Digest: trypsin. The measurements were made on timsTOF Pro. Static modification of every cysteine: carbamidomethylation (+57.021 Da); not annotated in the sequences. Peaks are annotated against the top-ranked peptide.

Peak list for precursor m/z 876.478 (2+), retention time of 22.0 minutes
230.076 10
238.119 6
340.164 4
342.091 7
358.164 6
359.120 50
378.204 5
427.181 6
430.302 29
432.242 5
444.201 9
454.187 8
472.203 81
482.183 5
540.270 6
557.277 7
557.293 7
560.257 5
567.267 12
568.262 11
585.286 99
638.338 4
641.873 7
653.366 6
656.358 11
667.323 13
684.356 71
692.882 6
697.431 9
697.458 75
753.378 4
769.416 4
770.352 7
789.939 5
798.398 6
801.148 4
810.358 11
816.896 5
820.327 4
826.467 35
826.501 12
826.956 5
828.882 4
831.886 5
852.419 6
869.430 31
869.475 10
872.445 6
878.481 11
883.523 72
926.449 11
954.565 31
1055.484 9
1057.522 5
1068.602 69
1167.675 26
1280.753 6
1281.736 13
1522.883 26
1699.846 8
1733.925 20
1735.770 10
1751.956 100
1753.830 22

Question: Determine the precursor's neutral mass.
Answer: 1750.941 Da, calculated as (m/z − 1.00728) × 2.

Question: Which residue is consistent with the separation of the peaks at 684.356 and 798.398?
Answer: Measured gap 114.042 versus residue mass 114.043: a match to asparagine (N).

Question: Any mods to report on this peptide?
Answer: No reportable modification.

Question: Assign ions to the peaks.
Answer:
430.302 → y4
697.458 → y7
826.501 → y8
883.523 → y9
954.565 → y10
1068.602 → y11
1167.675 → y12
1280.753 → y13
1522.883 → y15
230.076 → b2
359.120 → b3
472.203 → b4
585.286 → b5
684.356 → b6
798.398 → b7
869.430 → b8
926.449 → b9
342.091 → b3-NH3
568.262 → b5-NH3
667.323 → b6-NH3
557.293 → a5
656.358 → a6
1751.956 → parent

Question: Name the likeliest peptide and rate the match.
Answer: NDELLVNAGEPGIGLLK
Confidence in the match: 0.99
Not ruled out: none

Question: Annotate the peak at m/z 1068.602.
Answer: Ion: y11. m/z: 1068.602. Corresponds to the last 11 residues (NAGEPGIGLLK), charge 1+.

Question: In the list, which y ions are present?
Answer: y4, y7, y8, y9, y10, y11, y12, y13 and y15.

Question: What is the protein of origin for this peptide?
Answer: Alkyl sulfatase and related hydrolase-like protein (Amuc_2022, B2UP61), residues 348 to 364.

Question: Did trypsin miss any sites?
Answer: No missed cleavages.